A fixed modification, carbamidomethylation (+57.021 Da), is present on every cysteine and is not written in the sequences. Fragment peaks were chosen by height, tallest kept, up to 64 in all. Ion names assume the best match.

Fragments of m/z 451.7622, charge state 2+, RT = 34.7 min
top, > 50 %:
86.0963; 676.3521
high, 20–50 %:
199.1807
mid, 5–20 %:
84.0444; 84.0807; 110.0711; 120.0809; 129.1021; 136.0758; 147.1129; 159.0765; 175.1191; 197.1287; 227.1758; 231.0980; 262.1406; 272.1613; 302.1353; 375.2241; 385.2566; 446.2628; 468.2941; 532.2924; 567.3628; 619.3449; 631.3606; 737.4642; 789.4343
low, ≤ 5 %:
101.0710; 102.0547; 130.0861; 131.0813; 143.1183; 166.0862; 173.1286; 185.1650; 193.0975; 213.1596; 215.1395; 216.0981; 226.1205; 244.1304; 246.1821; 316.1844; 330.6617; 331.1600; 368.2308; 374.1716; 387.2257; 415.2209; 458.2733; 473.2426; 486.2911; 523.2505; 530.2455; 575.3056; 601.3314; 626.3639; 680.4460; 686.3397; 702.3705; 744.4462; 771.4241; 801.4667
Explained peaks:
- immonium E-H2O, 84.04
- immonium K-NH3, 84.08
- immonium L/I, 86.10
- immonium E, 102.05
- y1-H2O, 129.10
- y1-NH3, 130.09
- y1, 147.11
- int. IT-H2O, 197.13
- a2, 199.18
- int. IT, 215.14
- b2, 227.18
- int. TE, 231.10
- y2-H2O, 244.13
- y2, 262.14
- int. TEA, 302.14
- y3, 375.22
- int. ITEA, 415.22
- y4, 446.26
- y5, 575.31
- y6, 676.35
- y7-H2O, 771.42
- y7, 789.43
Suggested sequence: LITEAIDK - almost certain
PTMs: none
Formula: C40H71N9O14
Theoretical neutral mass: 901.5120 Da
Matched intensity: 61%
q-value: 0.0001
Taxon: Toxoplasma gondii
Residues whose order the peaks leave open: none

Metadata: The sample was taken from Toxoplasma gondii ME49. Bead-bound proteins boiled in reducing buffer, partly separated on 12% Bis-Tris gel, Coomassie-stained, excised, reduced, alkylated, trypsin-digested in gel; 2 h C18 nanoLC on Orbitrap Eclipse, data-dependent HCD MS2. Recorded for this sample: strain: ME49; extract: in-gel tryptic digest. The digest was prepared with trypsin. Instrument used: Orbitrap Eclipse.